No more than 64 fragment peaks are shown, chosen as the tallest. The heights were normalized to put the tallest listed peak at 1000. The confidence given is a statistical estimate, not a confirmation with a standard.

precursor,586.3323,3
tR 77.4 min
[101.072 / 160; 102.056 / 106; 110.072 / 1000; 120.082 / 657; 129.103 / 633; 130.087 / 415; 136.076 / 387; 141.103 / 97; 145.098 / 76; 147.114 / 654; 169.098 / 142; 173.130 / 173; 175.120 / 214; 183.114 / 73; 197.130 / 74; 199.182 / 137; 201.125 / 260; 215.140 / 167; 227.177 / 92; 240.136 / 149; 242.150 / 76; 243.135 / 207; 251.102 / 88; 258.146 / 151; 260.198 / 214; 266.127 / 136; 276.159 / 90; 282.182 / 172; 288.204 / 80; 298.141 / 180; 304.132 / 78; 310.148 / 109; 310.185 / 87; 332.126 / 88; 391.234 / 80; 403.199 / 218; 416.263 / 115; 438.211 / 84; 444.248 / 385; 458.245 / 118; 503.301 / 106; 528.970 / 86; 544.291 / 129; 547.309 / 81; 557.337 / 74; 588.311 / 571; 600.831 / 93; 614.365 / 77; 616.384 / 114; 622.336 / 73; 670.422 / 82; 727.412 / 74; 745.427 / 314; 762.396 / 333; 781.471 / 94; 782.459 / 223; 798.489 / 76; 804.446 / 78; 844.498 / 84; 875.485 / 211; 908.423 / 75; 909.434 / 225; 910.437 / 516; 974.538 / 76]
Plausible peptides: {"TAHQLALSHQLLPAEK": 0.99}
Modifications: none | Formula: C78H129N23O23 | Explained intensity: 41% | Bond coverage: 10 of 15 | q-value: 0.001 | Source protein: Cytochrome b-c1 complex subunit 7, mitochondrial (QCR7, Q5ABS1) | Position in protein: 77-92 | Organism: Candida albicans | Neutral mass: 1755.975 Da | Cleavage: one end was not made by the enzyme
Peak annotations: 101.07 imm(Q) | 102.06 imm(E) | 110.07 imm(H) | 129.10 y1-H2O+ | 130.09 y1-NH3+ | 145.10 a2+ | 147.11 y1+ | 258.15 y2-H2O+ | 276.16 y2+ | 282.18 int(LPA) | 298.14 int(PAE) | 310.15 b3+ | 391.23 y7-NH3++ | 438.21 b4+ | 444.25 y4+ | 528.97 y14+++ | 544.29 b10++ | 557.34 y5+ | 600.83 b11++ | 622.34 b6+ | 670.42 y6+ | 798.49 y7+ | 804.45 b8-H2O+

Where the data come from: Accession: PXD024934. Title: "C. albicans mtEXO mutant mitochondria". Sample organism: Candida albicans. The sample: material: isolated mitochondria; extract: FASP trypsin digest. Proteins were subjected to digestion with trypsin. Precursors were fragmented using HCD; instrument: LTQ Orbitrap Elite.